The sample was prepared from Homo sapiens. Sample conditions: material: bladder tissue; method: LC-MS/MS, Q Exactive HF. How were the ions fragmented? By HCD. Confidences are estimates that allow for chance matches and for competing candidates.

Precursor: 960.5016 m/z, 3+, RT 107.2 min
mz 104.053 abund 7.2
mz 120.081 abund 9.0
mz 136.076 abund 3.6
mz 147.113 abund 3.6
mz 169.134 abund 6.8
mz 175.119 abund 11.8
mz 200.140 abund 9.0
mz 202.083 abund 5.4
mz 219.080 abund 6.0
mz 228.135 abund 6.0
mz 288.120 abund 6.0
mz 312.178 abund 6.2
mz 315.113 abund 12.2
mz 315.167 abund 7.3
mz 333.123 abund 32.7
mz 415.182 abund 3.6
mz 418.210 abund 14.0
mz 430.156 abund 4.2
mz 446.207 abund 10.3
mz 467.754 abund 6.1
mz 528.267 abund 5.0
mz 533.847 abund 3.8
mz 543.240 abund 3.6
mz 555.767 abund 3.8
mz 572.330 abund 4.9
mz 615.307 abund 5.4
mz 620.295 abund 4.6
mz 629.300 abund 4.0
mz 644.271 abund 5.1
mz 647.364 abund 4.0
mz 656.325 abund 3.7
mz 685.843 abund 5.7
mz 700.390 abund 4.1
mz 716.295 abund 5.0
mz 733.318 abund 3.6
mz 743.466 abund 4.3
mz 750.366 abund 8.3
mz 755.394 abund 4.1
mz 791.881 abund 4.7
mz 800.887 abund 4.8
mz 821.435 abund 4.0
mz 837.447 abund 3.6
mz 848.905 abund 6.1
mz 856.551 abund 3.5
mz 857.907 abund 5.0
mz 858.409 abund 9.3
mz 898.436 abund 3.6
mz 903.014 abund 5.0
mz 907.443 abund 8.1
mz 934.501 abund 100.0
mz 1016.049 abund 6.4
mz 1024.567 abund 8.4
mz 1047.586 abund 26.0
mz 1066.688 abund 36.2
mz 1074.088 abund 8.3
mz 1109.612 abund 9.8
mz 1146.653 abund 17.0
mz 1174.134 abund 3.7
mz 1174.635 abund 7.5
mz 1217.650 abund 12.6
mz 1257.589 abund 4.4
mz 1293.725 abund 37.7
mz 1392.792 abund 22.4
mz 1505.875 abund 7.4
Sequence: MSNLSEAVQDADLLVFVIPHQFIHR
Probability correct: 99%
Not ruled out: none in contention
Mods: none
Chemical formula: C130H203N35O37S
Theoretical neutral mass: 2878.4800 Da
Error: +1.0 ppm
Share of listed intensity explained: 74%
Protein match: Glycerol-3-phosphate dehydrogenase 1-like protein (GPD1L, Q8N335)
Species: Homo sapiens
Observed mass: 2878.483 Da
Order not fixed by the main ion series: M1-S2, Q9-D10, A11-L13, F22-I23
Annotated peaks: y7 (934.501), y10 (1293.725), b3 (333.123), y8 (1047.586), y11 (1392.792), y9 (1146.653), a4 (418.210), y21^2 (1217.650), b3-H2O (315.113), y1 (175.119), b4 (446.207), y19^2 (1109.612), internal NL-CO (200.140), immonium F (120.081), y17^2 (1024.567), y18^2 (1074.088), y20^2 13C (1174.635), y12 (1505.875), internal SNL (315.167), immonium M (104.053), y17-NH3^2 (1016.049), y2 (312.178), y7^2 (467.754), b2 (219.080), internal SEA (288.120), internal NL (228.135), internal SN (202.083), b6-H2O (644.271), b7-NH3 (716.295), y15^2 (903.014), y4 (572.330), internal QDAD (430.156), y5 (700.390), y10^2 (647.364), y20^2 (1174.134), y6 (837.447), internal DADL (415.182), b7 (733.318)